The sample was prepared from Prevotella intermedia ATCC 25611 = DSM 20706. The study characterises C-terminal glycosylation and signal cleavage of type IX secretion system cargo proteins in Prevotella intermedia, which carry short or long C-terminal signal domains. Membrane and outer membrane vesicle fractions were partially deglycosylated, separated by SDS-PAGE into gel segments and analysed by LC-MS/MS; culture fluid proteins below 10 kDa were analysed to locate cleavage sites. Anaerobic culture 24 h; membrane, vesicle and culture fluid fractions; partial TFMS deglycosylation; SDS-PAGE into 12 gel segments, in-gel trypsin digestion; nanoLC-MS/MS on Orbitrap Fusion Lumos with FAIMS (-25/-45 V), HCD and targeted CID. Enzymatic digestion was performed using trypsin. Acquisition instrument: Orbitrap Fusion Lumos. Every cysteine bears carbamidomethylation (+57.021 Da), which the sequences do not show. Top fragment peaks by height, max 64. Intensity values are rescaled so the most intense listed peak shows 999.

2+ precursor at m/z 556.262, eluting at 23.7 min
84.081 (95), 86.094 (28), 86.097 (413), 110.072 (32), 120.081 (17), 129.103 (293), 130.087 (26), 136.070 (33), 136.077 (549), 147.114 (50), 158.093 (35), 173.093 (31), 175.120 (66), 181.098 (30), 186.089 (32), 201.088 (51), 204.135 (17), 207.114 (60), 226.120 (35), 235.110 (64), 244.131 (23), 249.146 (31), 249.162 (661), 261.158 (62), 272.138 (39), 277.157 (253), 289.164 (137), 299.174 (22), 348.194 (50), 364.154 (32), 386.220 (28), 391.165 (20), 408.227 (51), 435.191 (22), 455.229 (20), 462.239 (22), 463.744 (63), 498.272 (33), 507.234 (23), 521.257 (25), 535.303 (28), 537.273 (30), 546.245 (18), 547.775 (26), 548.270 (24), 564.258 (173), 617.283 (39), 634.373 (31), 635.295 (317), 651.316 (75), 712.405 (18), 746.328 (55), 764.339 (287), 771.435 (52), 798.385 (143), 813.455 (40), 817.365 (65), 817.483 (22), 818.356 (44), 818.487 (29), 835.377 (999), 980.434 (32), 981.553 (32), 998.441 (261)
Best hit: LYAEAGW[+31.9898]NR
Est. probability: 0.45
Alternatives: IYAEAGW[+31.9898]NR (0.45)
Peak identities (top candidate):
m/z 86.097: L/I immonium
m/z 136.077: Y immonium
m/z 158.093: y1-NH3
m/z 173.093: int. AE-CO
m/z 175.120: y1
m/z 201.088: int. AE
m/z 207.114: int. YA-CO
m/z 235.110: int. YA
m/z 249.162: a2
m/z 272.138: y2-NH3
m/z 277.157: b2
m/z 289.164: y2
m/z 348.194: b3
m/z 364.154: int. YAE
m/z 435.191: int. YAEA
m/z 507.234: y3
m/z 546.245: y4-H2O
m/z 548.270: b5
m/z 564.258: y4
m/z 635.295: y5
m/z 746.328: y6-H2O
m/z 764.339: y6
m/z 817.365: y7-H2O
m/z 818.356: y7-NH3
m/z 835.377: y7
m/z 980.434: y8-H2O
m/z 998.441: y8